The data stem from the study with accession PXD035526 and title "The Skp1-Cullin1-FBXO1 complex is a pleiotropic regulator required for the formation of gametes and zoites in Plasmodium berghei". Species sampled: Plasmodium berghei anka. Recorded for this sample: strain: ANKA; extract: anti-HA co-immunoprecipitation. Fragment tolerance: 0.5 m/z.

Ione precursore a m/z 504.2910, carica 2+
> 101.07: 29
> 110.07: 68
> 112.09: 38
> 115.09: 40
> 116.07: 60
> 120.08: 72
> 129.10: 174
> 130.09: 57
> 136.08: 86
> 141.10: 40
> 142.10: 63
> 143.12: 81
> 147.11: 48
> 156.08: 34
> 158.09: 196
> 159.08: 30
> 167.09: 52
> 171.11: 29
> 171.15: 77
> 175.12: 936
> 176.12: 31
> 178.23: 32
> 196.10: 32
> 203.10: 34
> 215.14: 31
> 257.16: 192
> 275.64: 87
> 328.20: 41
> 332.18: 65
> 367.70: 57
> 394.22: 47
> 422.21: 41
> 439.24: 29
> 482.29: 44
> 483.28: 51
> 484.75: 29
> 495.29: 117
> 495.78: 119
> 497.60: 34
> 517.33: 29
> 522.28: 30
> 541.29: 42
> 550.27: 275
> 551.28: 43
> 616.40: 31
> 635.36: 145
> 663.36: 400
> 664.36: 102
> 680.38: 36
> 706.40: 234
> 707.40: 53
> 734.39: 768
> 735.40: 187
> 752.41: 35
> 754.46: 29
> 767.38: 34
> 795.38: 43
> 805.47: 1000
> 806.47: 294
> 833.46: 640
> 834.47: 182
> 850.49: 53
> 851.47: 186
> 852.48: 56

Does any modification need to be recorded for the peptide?
Yes, the peptide bears phosphorylation on S4.

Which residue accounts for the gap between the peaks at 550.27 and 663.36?
The two peaks differ by 113.09; this matches leucine or isoleucine (L/I), residue mass 113.08.

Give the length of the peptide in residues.
The peptide has 8 residues.

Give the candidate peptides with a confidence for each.
LLRS[Phospho]LAVR - fairly confident, 90%

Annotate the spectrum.
175.12 y1
550.27 b4
275.64 b4^2
663.36 b5
734.39 b6
833.46 b7
158.09 y1-NH3
257.16 y2-NH3
328.20 y3-NH3
522.28 a4
635.36 a5
706.40 a6
805.47 a7
495.29 prec-H2O^2
551.28 b4 M+1
664.36 b5 M+1
834.47 b7 M+1

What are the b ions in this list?
b4, b5, b6 and b7.

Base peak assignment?
m/z 805.47: a7, the first 7 residues (LLRSLAV), charge 1+, minus CO.

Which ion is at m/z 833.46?
m/z 833.46 is due to b7, that is, the first 7 residues (LLRSLAV), charge 1+.

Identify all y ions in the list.
y1.